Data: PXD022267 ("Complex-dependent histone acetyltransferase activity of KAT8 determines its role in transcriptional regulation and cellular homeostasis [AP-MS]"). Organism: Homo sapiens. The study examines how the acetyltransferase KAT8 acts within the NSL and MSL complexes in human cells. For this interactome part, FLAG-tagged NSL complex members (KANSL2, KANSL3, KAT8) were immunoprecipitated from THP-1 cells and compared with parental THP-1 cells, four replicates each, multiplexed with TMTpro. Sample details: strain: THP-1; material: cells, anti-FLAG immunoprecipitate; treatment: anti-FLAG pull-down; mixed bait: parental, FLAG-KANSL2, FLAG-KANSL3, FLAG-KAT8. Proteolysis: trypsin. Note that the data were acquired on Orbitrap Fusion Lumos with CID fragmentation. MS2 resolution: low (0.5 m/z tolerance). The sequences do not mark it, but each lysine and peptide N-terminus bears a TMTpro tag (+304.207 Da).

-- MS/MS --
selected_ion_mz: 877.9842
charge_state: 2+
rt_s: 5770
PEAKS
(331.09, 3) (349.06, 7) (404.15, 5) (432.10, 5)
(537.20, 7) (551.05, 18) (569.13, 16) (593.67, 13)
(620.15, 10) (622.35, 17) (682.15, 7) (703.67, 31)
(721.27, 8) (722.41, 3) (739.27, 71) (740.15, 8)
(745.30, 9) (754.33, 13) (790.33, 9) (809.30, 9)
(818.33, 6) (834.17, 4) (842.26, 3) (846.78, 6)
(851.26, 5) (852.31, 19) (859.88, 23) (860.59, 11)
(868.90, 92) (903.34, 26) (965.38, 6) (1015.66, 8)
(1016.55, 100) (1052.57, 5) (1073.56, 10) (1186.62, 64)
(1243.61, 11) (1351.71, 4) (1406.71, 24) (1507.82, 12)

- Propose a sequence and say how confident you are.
  VNNASLIGLGYTQT
Chance of being right: 0.99

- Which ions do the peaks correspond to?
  [(349.06, "y3"), (569.13, "y5"), (682.15, "y6"), (739.27, "y7"), (852.31, "y8"), (965.38, "y9"), (1052.57, "y10"), (1351.71, "y13"), (404.15, "b1"), (790.33, "b5"), (903.34, "b6"), (1016.55, "b7"), (1073.56, "b8"), (1186.62, "b9"), (1243.61, "b10"), (1406.71, "b11"), (1507.82, "b12"), (331.09, "y3-H2O"), (721.27, "y7-H2O"), (868.90, "precursor-H2O^2+"), (722.41, "y7-H2O 13C"), (740.15, "y7 13C")]

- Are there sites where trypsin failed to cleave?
  Missed cleavages: none.

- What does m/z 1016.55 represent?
  What appears at m/z 1016.55 is b7, namely the first 7 residues (VNNASLI), charge 1+.